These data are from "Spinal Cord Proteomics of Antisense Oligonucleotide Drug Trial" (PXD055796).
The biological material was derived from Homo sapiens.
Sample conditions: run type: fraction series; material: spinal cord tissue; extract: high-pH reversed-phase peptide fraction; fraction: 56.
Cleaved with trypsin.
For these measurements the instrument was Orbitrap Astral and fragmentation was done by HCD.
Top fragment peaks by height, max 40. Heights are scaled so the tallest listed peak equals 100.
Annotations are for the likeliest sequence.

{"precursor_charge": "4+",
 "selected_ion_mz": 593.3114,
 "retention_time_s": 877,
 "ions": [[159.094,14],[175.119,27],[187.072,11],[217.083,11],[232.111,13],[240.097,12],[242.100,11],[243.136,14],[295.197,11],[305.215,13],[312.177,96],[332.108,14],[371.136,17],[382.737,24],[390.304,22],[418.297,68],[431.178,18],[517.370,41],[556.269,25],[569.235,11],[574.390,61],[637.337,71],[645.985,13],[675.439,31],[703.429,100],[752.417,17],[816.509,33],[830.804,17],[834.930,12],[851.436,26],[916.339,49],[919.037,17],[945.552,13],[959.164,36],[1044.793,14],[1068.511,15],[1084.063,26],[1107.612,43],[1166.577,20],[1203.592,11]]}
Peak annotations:
- y1, 175.119
- GE internal, 187.072
- SE internal, 217.083
- whole tag, 305.215
- y2, 312.177
- SED internal, 332.108
- a1, 390.304
- b1, 418.297
- VSED internal, 431.178
- b2, 517.370
- b3, 574.390
- y5, 637.337
- a4, 675.439
- b4, 703.429
- b5, 816.509
- y7, 851.436
- b6, 945.552
- y10, 1166.577
Candidate: [TMTpro]-IVGELEQMVSEDVPLDHR
Probability correct: 99%
Alternative assignments: none close
Modifications: a TMTpro tag on the N-terminus
Chemical formula: C96[13C]7H169N25[15N]2O34S
Monoisotopic mass: 2369.2222 Da
Explained intensity: 61%
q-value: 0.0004
From protein: Vigilin (HDLBP, Q00341)
Observed mass: 2369.216 Da
Residues whose order the peaks leave open: Q7-M8, V9-E11, D12-V13, P14-D16